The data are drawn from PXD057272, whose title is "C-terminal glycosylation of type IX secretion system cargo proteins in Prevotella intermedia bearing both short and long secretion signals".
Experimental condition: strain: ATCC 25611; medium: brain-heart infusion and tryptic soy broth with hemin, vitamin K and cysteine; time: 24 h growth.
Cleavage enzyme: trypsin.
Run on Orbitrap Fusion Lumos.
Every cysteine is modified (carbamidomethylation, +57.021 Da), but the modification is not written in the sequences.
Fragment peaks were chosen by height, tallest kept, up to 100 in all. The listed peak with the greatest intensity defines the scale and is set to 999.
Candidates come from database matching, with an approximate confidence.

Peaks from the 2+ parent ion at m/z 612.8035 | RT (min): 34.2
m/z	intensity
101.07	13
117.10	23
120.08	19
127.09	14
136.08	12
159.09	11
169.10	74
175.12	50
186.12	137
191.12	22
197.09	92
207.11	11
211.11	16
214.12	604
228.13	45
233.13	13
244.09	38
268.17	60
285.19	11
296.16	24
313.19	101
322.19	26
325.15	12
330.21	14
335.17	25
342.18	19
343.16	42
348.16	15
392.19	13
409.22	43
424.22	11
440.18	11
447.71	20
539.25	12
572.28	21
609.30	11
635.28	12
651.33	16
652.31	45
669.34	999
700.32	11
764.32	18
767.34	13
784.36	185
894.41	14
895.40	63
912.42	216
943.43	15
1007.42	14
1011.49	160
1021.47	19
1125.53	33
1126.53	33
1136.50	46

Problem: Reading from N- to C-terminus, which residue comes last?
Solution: Arginine, i.e. R.

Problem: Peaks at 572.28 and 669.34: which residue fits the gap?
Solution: The gap amounts to 97.06; the matching residue is proline (P) at residue mass 97.05.

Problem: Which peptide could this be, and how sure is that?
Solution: VNVQDPYSFR, 99%

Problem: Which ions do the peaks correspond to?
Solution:
101.07 → immonium Q
120.08 → immonium F
136.08 → immonium Y
175.12 → y1
186.12 → a2
197.09 → b2-NH3
214.12 → b2
228.13 → int. VQ
244.09 → int. QD
285.19 → a3
296.16 → b3-NH3
313.19 → b3
322.19 → y2
335.17 → y5++
342.18 → int. NVQ
343.16 → int. VQD
348.16 → int. PYS
392.19 → y3-NH3
409.22 → y3
424.22 → b4-NH3
447.71 → y7-H2O++
539.25 → b5-NH3
572.28 → y4
651.33 → y5-H2O
652.31 → y5-NH3
669.34 → y5
767.34 → y6-NH3
784.36 → y6
894.41 → y7-H2O
895.40 → y7-NH3
912.42 → y7
1011.49 → y8
1125.53 → y9
1126.53 → y9 M+1

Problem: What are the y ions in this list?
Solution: y1, y2, y3, y4, y5, y6, y7, y8 and y9.

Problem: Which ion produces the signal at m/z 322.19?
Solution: The peak at m/z 322.19 belongs to y2, i.e. the last 2 residues (FR), charge 1+.

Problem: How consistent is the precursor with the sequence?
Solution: The deviation from the calculated m/z of 612.8040 is -0.8 ppm.